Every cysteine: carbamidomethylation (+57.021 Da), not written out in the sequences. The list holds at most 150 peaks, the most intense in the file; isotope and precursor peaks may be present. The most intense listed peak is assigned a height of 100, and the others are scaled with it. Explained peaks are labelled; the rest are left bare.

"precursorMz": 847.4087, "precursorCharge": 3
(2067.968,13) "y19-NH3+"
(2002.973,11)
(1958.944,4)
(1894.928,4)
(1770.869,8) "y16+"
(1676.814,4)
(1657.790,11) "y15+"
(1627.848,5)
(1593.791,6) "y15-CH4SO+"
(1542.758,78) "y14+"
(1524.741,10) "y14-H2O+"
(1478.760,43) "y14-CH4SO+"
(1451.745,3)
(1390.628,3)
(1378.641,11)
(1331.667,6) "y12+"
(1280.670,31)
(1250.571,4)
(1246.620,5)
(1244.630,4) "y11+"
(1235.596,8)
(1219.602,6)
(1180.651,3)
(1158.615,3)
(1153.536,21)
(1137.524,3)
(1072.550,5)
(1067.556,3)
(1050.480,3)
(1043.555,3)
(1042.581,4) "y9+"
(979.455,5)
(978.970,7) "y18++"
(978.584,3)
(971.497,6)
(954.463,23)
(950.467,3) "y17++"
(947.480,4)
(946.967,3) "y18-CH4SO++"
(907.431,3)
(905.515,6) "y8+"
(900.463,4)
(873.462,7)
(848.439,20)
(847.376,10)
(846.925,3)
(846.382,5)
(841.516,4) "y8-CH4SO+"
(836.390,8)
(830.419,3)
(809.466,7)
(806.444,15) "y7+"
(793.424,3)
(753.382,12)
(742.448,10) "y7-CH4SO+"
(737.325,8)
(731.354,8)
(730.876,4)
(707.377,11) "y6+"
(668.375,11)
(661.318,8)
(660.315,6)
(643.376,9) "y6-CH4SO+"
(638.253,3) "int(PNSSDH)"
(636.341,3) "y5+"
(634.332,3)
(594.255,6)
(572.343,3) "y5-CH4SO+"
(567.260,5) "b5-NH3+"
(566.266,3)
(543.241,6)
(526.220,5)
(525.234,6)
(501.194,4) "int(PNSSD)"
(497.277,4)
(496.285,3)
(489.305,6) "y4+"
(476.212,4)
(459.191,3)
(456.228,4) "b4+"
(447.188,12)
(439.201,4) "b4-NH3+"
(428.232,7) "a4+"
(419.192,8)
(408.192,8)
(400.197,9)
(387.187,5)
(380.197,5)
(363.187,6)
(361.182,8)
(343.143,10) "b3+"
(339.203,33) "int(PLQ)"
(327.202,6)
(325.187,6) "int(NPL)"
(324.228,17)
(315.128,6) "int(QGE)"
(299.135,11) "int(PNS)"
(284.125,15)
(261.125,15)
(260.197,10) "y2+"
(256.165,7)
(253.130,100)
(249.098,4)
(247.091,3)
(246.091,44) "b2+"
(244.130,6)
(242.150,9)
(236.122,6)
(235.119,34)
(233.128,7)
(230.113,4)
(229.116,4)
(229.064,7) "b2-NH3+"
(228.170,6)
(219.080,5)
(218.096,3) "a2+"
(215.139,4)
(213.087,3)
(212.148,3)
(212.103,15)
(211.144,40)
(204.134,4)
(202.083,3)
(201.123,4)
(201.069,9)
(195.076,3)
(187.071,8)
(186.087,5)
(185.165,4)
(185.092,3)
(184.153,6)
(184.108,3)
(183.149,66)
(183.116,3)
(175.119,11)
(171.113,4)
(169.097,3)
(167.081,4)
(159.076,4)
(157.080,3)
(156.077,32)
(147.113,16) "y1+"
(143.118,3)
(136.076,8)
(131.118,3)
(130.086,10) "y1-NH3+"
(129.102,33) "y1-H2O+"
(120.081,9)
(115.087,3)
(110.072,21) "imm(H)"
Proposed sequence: MNPLQGELDPNSSDHVVAM(ox)TQLK 99%
Modified residues: oxidation on M19; Molecular formula: C106H174N30O38S2; Matched intensity: 35%; Cleavages seen: 18 of 22; Measured neutral mass: 2539.204 Da

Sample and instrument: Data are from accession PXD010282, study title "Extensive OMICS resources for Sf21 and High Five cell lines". Species listed for the study: Spodoptera frugiperda and Trichoplusia ni. Experimental condition: strain: Sf21; material: cells; extract: tryptic peptides, high pH reversed-phase prefractionated; method: MaxQuant Andromeda peak list, HCD FTMS. Proteins were proteolysed with trypsin. Fragment peaks have been charge-reduced to 1+ wherever their charge could be determined.